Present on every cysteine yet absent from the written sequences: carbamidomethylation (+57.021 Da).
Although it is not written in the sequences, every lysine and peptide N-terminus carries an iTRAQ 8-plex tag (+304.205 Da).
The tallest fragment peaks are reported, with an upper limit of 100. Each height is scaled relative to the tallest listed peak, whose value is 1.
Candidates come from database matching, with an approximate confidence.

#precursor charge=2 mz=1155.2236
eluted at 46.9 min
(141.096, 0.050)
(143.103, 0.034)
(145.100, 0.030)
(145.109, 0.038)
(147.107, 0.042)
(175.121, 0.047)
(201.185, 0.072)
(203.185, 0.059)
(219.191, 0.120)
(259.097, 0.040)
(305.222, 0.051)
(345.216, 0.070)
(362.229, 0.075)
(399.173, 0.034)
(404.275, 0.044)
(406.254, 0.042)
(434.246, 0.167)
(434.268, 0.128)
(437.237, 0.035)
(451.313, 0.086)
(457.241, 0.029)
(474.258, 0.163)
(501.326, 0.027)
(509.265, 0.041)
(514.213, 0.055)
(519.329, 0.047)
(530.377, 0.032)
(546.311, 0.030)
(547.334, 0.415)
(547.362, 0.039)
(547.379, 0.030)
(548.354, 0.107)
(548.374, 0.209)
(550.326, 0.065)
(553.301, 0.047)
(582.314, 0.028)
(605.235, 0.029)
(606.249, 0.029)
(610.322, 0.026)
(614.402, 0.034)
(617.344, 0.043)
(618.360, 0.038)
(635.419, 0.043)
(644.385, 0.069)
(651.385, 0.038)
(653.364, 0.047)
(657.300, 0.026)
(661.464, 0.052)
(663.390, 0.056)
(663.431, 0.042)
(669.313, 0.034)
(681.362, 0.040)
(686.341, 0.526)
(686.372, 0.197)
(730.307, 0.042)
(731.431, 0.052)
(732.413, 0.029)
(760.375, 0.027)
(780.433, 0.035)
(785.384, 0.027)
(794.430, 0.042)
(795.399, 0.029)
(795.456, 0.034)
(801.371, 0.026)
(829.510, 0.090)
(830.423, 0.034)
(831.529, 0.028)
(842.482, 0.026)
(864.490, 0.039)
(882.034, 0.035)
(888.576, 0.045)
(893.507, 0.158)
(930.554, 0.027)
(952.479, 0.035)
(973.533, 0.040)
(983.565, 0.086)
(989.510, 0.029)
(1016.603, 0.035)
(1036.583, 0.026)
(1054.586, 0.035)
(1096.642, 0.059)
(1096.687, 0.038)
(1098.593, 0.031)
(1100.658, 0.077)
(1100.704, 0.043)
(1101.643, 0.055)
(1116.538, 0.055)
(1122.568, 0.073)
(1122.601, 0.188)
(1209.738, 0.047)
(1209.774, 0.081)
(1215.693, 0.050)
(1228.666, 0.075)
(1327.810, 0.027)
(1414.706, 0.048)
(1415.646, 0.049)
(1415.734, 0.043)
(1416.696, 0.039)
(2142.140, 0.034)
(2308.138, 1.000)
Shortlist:
1. EIPPELILPDNILPK (very strong, 99%)
PTMs: only the fixed ones; Formula: C94[13C]14H181N23[15N]2O29; Calculated mass: 2308.3867 Da; Precursor error: +19.9 ppm; Share of listed intensity explained: 19%; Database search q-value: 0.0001; Organism: Arachis hypogaea; Residues whose order the peaks leave open: P4-L6, P9-D10, N11-I12
Ions assigned: {"406.254": "a1", "434.246": "b1", "451.313": "y1", "547.334": "b2", "548.374": "y2", "644.385": "b3", "661.464": "y3", "882.034": "y13++", "888.576": "y5", "983.565": "b6", "1096.642": "b7", "1100.658": "y7", "1209.738": "b8"}

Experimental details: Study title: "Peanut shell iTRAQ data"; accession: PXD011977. Sample source (organism): Arachis hypogaea. The sample: run type: fraction series; material: shell; extract: high-pH reversed-phase peptide fraction; itraq channels: mixed treatment conditions. Proteolytic enzyme: trypsin. Source instrument: TripleTOF 5600.